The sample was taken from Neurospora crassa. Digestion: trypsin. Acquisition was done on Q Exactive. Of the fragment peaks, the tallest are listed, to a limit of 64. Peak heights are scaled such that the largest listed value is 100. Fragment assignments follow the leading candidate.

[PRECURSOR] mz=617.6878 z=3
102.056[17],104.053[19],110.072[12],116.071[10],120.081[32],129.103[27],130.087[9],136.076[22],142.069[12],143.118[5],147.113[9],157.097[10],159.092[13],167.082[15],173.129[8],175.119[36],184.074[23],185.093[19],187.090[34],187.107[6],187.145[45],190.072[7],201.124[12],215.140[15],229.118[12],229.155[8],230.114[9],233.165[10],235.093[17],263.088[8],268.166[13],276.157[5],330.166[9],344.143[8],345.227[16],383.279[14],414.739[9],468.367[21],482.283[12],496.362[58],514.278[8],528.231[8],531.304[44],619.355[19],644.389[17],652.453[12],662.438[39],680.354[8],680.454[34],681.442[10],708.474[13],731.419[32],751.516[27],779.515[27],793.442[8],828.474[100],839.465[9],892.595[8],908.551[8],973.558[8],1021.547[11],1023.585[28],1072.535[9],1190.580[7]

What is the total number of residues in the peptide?
A total of 16 residues.

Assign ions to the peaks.
175.119 y1 +R, 345.227 y3 +AV, 531.304 y4 +W, 644.389 y5 +I, 731.419 y6 +S, 828.474 y7 +P, 414.739 y7++, 1072.535 y9 +ED, 383.279 b3 +RLL, 496.362 b4 +L, 680.454 b6 +PS, 779.515 b7 +V, 908.551 b8 +E, 1023.585 b9 +D, 514.278 y4-NH3, 839.465 y15-NH3++, 662.438 b6-H2O, 468.367 a4, 652.453 a6, 751.516 a7, 157.097 internal-PS-CO, 167.082 internal-PS-H2O, 173.129 internal-SI-CO, 185.093 internal-PS, 187.107 internal-SV, 201.124 internal-SI, 229.118 internal-VE, 344.143 internal-VED, 528.231 internal-PSVED, 102.056 imm E, 159.092 imm W

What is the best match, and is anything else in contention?
RLLLPSVEDPSIWAVR
How sure: 0.99